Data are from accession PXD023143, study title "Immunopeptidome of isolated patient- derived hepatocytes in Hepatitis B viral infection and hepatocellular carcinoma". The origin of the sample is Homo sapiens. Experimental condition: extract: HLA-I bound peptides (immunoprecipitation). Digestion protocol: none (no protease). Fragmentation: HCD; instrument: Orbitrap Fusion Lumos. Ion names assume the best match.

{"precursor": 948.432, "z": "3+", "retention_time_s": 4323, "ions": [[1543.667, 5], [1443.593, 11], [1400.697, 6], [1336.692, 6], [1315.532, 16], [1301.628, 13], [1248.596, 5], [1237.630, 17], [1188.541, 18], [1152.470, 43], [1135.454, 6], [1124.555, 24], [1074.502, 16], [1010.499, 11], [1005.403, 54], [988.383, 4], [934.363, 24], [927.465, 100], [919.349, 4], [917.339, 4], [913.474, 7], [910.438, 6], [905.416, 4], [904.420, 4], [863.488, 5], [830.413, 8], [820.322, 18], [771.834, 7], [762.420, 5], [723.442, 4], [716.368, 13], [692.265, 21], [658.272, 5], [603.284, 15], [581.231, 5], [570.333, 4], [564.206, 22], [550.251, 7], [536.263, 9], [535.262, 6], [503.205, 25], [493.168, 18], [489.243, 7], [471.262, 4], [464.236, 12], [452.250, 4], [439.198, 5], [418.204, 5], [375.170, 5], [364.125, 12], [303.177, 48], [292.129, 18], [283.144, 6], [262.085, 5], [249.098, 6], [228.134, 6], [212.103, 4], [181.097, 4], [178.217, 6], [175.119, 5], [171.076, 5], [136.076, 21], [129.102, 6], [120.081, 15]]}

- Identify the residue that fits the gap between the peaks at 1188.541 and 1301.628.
  Between the peaks lies a gap of 113.087, matching leucine or isoleucine (L/I), for which the residue mass is 113.084.

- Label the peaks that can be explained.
  175.119 = y1+ | 303.177 = y2+ | 418.204 = y3+ | 489.243 = y4+ | 603.284 = y5+ | 716.368 = y6+ | 830.413 = y7+ | 927.465 = y8+ | 464.236 = y8++ | 1074.502 = y9+ | 1188.541 = y10+ | 1301.628 = y11+ | 1400.697 = y12+ | 249.098 = b2+ | 364.125 = b3+ | 493.168 = b4+ | 564.206 = b5+ | 692.265 = b6+ | 820.322 = b7+ | 934.363 = b8+ | 1005.403 = b9+ | 503.205 = b9++ | 1152.470 = b10+ | 1315.532 = b11+ | 658.272 = b11++ | 1443.593 = b12+ | 771.834 = b13++ | 910.438 = y8-NH3+ | 1010.499 = y9-CH4SO+ | 1237.630 = y11-CH4SO+ | 1336.692 = y12-CH4SO+ | 917.339 = b8-NH3+ | 988.383 = b9-NH3+ | 1135.454 = b10-NH3+ | 212.103 = int PN | 228.134 = int QV | 262.085 = int NM[Oxidation] | 292.129 = int YQ | 375.170 = int LNM[Oxidation] | 439.198 = int FYQ | 120.081 = F immonium | 136.076 = Y immonium

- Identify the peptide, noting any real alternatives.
  [Gln->pyro-Glu]-QHDEAQQNAFYQVLNM[Oxidation]PNLNADQR [high]

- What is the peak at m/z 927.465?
  m/z 927.465 is y8+: the last 8 residues (PNLNADQR), charge 1+.

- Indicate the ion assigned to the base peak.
  m/z 927.465, ion y8+, the last 8 residues (PNLNADQR), charge 1+.

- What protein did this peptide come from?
  Immunoglobulin G-binding protein A (spa, P38507, Staphylococcus aureus), residues 38 to 61.